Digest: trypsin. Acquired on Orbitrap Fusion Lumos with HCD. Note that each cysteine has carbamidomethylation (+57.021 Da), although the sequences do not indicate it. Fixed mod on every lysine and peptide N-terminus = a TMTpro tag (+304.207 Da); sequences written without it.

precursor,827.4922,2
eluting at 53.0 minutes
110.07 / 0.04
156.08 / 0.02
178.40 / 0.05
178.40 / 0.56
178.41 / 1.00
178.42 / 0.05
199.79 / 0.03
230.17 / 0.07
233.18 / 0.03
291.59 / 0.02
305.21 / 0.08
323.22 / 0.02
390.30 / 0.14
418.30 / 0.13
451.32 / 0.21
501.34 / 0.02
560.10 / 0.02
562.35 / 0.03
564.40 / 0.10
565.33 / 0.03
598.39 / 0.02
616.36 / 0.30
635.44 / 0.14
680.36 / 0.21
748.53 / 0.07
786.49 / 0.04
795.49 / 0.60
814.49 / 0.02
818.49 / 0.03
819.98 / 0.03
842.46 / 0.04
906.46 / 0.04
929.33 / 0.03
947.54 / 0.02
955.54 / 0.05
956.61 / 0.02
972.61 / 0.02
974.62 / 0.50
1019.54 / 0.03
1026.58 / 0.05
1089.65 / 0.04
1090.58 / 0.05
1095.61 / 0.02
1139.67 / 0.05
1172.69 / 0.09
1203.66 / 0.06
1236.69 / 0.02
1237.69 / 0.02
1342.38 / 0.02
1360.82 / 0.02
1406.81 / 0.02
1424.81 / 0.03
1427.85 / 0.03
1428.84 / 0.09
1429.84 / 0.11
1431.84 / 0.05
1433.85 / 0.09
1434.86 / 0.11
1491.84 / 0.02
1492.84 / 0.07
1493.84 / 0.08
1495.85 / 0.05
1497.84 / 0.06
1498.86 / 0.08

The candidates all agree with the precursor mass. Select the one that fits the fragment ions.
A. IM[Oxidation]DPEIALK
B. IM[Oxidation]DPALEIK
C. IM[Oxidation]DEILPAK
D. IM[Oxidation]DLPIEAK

A
Matched b and y ions: 14 for A, 10 for B, 8 for C and 8 for D.

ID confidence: 99%
Annotation:
795.49	precursor-CH4SO++
974.62	y6
616.36	b3-CH4SO
451.32	y1
680.36	b3
390.30	a1
635.44	y3
418.30	b1
564.40	y2
1172.69	y8-CH4SO
305.21	cleaved tag
748.53	y4
1203.66	b8
955.54	b6-CH4SO
1090.58	b7
1026.58	b7-CH4SO
1139.67	b8-CH4SO
1089.65	y7
906.46	b5
842.46	b5-CH4SO
818.49	precursor-H2O++
1019.54	b6
565.33	b2
501.34	b2-CH4SO
1237.69	y8 13C
1236.69	y8
956.61	y6-H2O